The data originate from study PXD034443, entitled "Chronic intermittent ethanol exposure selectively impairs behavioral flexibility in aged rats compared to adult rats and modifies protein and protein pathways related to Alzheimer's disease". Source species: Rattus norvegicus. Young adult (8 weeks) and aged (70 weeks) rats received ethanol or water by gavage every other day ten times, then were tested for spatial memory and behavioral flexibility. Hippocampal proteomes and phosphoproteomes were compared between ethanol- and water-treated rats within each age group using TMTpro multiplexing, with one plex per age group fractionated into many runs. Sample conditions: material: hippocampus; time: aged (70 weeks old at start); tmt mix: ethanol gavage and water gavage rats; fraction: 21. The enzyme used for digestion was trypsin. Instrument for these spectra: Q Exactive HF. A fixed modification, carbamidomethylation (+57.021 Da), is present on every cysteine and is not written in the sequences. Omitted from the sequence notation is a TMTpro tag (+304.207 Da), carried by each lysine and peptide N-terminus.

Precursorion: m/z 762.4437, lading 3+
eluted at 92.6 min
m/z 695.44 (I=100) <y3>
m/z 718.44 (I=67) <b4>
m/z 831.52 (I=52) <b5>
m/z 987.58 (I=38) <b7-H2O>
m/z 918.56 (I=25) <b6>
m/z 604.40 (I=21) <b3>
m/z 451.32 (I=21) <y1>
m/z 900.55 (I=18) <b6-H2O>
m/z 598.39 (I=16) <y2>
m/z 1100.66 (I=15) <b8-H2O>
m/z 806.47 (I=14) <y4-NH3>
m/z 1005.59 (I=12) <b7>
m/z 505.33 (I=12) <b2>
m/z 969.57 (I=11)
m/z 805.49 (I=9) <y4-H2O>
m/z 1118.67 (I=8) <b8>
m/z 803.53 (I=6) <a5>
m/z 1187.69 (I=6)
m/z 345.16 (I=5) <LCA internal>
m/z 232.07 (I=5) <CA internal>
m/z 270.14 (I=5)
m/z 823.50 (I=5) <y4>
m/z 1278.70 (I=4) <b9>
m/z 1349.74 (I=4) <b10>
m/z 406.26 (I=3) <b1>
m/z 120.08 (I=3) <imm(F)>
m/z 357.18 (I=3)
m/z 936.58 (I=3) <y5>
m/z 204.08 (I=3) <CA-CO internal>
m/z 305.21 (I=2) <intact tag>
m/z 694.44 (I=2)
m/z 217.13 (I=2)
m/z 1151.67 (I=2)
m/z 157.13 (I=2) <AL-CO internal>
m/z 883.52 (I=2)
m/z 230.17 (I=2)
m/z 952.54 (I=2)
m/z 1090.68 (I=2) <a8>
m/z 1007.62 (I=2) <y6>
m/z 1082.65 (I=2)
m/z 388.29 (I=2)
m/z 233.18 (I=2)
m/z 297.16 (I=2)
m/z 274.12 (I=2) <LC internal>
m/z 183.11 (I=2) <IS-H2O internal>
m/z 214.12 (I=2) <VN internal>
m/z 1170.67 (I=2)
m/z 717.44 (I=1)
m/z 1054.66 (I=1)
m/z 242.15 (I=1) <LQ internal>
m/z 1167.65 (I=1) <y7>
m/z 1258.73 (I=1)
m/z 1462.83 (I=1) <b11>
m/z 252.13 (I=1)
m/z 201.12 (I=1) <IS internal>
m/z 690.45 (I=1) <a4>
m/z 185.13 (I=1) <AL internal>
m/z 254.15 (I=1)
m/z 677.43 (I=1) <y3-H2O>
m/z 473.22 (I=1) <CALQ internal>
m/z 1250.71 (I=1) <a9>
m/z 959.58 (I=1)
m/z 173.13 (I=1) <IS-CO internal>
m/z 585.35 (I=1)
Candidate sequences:
#1 TVVNISSLCALQPFK, probability 99%
Modified residues: only the fixed ones
Elemental formula: C91[13C]14H175N21[15N]4O28S
Error: -0.8 ppm
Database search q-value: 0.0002
Precursor neutral mass: 2284.309 Da